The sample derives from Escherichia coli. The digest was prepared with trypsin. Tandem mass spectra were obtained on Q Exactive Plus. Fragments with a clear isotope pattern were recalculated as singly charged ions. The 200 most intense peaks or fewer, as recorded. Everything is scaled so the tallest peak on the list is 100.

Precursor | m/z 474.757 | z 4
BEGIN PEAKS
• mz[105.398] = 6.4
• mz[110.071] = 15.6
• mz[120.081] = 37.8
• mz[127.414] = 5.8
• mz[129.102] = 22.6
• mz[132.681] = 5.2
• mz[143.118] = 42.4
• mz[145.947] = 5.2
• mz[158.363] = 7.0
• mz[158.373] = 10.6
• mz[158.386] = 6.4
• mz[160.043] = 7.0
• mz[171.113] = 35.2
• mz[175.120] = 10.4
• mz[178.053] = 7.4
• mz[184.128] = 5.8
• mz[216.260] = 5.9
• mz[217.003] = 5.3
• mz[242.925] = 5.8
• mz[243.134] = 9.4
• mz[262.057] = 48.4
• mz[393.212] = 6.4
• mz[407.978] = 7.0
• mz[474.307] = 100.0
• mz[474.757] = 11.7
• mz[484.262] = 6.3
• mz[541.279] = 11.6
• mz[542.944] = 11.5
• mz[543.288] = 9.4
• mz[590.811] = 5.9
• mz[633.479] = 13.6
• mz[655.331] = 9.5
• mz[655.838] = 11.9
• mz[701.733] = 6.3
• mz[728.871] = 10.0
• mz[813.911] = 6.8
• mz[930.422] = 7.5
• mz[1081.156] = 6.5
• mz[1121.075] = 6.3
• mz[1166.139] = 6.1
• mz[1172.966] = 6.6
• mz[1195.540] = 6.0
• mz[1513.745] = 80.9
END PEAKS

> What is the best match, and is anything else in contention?
LGVLGFEVDHERNLAAR (high, 99%)

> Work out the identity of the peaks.
175.120 is y1; 541.279 is y9 2+; 590.811 is y10 2+; 655.331 is y11 2+; 728.871 is y12 2+; 1513.745 is y13; 813.911 is y14 2+; 542.944 is y14 3+; 171.113 is b2; 143.118 is a2; 474.757 is prec 4+; 110.071 is imm. H; 120.081 is imm. F; 655.838 is y11 2+ iso1